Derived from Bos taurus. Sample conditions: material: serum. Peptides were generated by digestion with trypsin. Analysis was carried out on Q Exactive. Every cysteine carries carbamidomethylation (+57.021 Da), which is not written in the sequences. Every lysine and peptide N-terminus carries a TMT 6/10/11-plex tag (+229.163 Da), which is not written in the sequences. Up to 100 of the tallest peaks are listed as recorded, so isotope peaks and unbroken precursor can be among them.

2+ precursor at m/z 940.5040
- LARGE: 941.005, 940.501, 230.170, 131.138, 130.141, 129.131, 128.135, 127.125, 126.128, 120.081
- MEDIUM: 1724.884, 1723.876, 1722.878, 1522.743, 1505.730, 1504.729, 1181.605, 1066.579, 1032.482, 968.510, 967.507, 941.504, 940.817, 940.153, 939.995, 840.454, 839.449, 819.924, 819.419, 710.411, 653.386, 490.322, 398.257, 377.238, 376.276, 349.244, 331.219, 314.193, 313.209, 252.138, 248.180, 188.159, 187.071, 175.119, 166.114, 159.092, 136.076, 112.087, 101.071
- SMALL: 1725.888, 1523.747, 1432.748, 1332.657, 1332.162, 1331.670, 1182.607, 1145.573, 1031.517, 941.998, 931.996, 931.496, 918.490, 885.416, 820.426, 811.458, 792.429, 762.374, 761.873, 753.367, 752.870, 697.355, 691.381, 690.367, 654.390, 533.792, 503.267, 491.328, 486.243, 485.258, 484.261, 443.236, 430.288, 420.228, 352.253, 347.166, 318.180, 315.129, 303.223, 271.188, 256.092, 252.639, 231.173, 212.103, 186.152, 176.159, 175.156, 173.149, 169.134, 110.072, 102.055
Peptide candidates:
#1 TVMENFVAFVDK with a sodium ion in place of a proton (+21.982 Da); the site is not settled, probability 35%
Observed mass: 1878.993 Da
Peak identities: 102.06 -> imm(E); 120.08 -> imm(F); 126.13 -> reporter ion; 127.13 -> reporter ion; 128.14 -> reporter ion; 129.13 -> reporter ion; 130.14 -> reporter ion; 131.14 -> reporter ion; 230.17 -> tag ion; 231.17 -> tag ion 13C; 303.22 -> a1; 331.22 -> b1; 376.28 -> y1; 430.29 -> b2; 690.37 -> b4; 931.50 -> p-H2O++; 932.00 -> p-H2O++ 13C; 940.50 -> p++; 941.01 -> p++ 13C; 941.50 -> p++ 13C2; 942.00 -> p++ 13C3; 1504.73 -> b11; 1505.73 -> b11 13C